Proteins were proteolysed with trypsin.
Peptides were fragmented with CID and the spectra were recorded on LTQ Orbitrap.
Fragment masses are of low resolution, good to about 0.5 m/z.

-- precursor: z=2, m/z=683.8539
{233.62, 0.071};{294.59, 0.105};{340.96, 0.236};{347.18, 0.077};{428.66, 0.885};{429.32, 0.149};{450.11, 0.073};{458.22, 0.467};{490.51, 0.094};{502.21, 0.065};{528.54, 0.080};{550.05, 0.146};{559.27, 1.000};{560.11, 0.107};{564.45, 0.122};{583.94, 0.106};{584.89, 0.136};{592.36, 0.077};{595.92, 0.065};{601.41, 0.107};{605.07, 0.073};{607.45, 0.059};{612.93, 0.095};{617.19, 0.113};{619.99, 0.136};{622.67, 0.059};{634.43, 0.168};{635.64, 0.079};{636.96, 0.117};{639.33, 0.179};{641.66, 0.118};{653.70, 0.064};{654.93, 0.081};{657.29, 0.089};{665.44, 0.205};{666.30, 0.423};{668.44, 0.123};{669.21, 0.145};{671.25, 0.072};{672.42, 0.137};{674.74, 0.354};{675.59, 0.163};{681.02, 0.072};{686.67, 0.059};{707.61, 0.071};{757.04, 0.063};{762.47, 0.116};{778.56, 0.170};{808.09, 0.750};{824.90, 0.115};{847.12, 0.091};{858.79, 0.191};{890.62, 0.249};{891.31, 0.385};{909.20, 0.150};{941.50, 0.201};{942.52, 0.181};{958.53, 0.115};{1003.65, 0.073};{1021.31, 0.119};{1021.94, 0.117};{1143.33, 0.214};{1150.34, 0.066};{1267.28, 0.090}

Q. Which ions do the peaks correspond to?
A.
- y4, 458.22
- y5 +T, 559.27
- y6 +L, 672.42
- y9 +YDA, 1021.31
- y10^2 +F, 584.89
- y11^2 +V, 634.43
- y9-18, 1003.65
- y9-18^2, 502.21
- y10-18, 1150.34
- b8-18, 891.31
- p-18^2, 674.74
- y5 M+1, 560.11

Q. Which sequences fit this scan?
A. VVFYDALTPGER - secure, 99%

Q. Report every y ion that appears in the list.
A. y4, y5, y6, y9, y10 and y11.

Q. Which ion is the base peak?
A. The ion at m/z 559.27 is y5, corresponding to the last 5 residues (TPGER), charge 1+.

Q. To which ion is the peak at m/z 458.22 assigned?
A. m/z 458.22 is y4: the last 4 residues (PGER), charge 1+.